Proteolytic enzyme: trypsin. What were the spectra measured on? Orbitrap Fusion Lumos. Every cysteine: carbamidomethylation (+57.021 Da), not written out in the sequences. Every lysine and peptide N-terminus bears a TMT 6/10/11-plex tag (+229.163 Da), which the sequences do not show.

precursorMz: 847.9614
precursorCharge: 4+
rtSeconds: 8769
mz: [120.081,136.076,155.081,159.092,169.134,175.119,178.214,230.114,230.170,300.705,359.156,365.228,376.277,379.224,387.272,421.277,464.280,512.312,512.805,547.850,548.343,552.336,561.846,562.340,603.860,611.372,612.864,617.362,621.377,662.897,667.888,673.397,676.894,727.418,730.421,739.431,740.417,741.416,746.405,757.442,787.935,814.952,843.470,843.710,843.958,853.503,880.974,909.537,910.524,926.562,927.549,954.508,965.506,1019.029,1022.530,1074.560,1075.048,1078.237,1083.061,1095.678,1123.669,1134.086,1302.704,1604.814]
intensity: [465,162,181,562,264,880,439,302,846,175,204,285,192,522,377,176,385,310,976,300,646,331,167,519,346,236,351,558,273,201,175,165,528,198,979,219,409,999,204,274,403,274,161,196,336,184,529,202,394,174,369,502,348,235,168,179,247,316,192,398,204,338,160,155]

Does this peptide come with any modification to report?
Yes, specifically deamidation on Q4.

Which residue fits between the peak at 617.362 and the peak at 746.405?
Spacing 129.043 -> glutamate (E), residue mass 129.043.

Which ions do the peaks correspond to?
y(1) 175.119, y(3) 387.272, y(5) 617.362, y(6) 746.405, y(7)++ 552.336, y(9)++ 673.397, y(10)++ 730.421, y(11)++ 787.935, y(12)++ 880.974, y(13)++ 954.508, y(14)++ 1019.029, y(15)++ 1083.061, b(4) 757.442, b(4)++ 379.224, b(6) 927.549, b(6)++ 464.280, b(7)++ 512.805, b(8) 1123.669, b(8)++ 562.340, b(9)++ 612.864, b(10)++ 676.894, b(11)++ 741.416, b(12)++ 814.952, b(14)++ 965.506, b(15)++ 1022.530, b(3)-NH3 611.372, b(4)-H2O 739.431, b(4)-NH3 740.417, b(5)-NH3 853.503, b(6)-H2O 909.537, b(6)-NH3 910.524, b(9)-H2O++ 603.860, b(10)-H2O++ 667.888, a(8) 1095.678, parent-NH3++++ 843.710, int GP 155.081, int TQ 230.114, int TQE 359.156, immonium F 120.081, immonium W 159.092, cleaved tag 230.170, parent-NH3++++ iso1 843.958

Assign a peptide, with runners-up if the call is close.
LREQ(+0.98)IGPVTQEFWDNLEKETEVLR (confidence 98%)

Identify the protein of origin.
Apolipoprotein A-I (APOA1, A0ABI7YH13), residues 133 to 156.